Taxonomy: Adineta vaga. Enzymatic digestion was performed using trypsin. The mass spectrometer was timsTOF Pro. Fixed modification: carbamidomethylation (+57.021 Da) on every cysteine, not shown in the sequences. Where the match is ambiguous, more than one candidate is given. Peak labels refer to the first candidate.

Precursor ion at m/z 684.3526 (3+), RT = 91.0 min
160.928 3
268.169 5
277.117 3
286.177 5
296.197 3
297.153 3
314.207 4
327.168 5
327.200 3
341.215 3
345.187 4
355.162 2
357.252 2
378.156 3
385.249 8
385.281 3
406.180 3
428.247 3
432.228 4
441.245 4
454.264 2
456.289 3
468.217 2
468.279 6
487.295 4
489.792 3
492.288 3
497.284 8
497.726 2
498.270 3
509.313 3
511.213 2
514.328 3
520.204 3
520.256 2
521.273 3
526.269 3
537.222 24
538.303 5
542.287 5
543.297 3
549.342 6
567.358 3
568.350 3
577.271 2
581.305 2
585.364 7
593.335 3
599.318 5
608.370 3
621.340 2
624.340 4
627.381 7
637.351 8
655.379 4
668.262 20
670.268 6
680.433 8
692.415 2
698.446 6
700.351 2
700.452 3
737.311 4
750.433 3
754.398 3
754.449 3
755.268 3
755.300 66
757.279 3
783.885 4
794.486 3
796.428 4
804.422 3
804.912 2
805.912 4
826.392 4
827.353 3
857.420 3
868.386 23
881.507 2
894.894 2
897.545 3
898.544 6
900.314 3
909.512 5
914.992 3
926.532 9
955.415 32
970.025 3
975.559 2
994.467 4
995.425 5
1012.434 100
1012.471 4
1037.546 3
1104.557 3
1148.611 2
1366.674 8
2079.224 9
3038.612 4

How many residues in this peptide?
A total of 19 residues.

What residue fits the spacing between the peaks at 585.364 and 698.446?
Gap of 113.082 observed, consistent with residue mass 113.084 for leucine or isoleucine (L/I).

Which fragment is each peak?
268.169 (b3-H2O), 286.177 (b3), 296.197 (TLV-H2O internal), 314.207 (TLV internal), 357.252 (a4), 378.156 (y6^2), 385.249 (b4), 406.180 (y3), 441.245 (VLNN internal), 468.279 (b5-H2O), 497.726 (y9-H2O^2), 520.204 (y4-NH3), 537.222 (y4), 567.358 (b6-H2O), 585.364 (b6), 668.262 (y5), 680.433 (b7-H2O), 698.446 (b7), 755.300 (y6), 794.486 (b8-H2O), 868.386 (y7), 909.512 (b9-NH3), 926.532 (b9), 955.415 (y8), 995.425 (y9-NH3), 1012.434 (y9)

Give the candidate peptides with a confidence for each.
ATLVTVLNNIGSISMMCAR
Confidence: firm, 99%

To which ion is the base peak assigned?
That peak, m/z 1012.434, is y9: the last 9 residues (GSISMMCAR), charge 1+.

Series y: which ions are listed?
y3, y4, y5, y6, y7, y8 and y9.

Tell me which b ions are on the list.
b3, b4, b6, b7 and b9.

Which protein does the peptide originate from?
pantothenate kinase (XAT740_LOCUS39335, A0A815SZS7, Adineta ricciae), residues 300 to 318 (not unique: other genes encoding it, 13).